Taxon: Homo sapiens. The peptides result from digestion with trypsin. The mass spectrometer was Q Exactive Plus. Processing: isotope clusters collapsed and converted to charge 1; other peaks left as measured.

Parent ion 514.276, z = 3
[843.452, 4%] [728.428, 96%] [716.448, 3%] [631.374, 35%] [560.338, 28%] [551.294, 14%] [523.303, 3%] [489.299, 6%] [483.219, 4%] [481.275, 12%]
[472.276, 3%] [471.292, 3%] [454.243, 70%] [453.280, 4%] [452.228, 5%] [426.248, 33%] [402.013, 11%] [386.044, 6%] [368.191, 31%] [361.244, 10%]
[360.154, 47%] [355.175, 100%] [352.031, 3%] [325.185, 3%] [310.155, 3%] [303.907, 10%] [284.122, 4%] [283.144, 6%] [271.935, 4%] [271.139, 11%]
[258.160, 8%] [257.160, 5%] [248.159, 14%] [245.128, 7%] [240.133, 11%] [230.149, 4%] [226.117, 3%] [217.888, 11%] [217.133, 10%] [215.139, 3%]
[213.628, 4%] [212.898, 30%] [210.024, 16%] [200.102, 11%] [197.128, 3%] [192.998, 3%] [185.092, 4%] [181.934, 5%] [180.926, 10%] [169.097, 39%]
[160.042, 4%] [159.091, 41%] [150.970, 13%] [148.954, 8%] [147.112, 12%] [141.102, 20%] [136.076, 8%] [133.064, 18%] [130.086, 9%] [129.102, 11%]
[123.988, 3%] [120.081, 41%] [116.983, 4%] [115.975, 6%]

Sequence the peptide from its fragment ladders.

Given a precursor m/z of 514.276 and a charge of 3+, the neutral mass equals 1539.806 Da.

y series, C-terminal end first, starting from the mass of water plus a proton (19.018):
y1 147.112: +128.094 = K
y2 248.159: +101.047 = T
y3 361.244: +113.085 = L/I
y4 489.299: +128.055 = Q
y5 560.338: +71.039 = A
y6 631.374: +71.036 = A
y7 728.428: +97.054 = P
y8 843.452: +115.024 = D
The gap from the last y ion to the whole peptide (MH+) is 697.36, which corresponds to residues not identified by this step

Starting from a proton (1.007), the b series reads from the N-terminus:
b2 169.097: +168.090 = tentatively A + P, order unknown
b3 355.175: +186.078 = W
b4 454.243: +99.068 = V
b5 551.294: +97.051 = P

Joining the ladders at b 551.294 and y 843.452: 147.07 = F

Partial sequence: <168.090>WVPFDPAAQLTK. L is written for L/I.

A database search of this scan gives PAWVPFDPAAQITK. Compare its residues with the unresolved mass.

168.090 Da is PA, whose residues add up to 168.090.
The peptide's calculated mass is 1539.809 Da.

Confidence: confident, 99%
Peak labels: 147.112 -> y1; 248.159 -> y2; 361.244 -> y3; 489.299 -> y4; 560.338 -> y5; 631.374 -> y6; 728.428 -> y7; 843.452 -> y8; 169.097 -> b2; 355.175 -> b3; 454.243 -> b4; 551.294 -> b5; 129.102 -> y1-H2O; 130.086 -> y1-NH3; 230.149 -> y2-H2O; 471.292 -> y4-H2O; 472.276 -> y4-NH3; 141.102 -> a2; 426.248 -> a4; 523.303 -> a5; 197.128 -> int VP; 200.102 -> int AQ; 215.139 -> int IT; 217.133 -> int PF-CO; 240.133 -> int PAA; 245.128 -> int PF; 271.139 -> int AAQ; 284.122 -> int DPA; 360.154 -> int PFD; 368.191 -> int PAAQ; 481.275 -> int PAAQI; 120.081 -> F immonium; 159.091 -> W immonium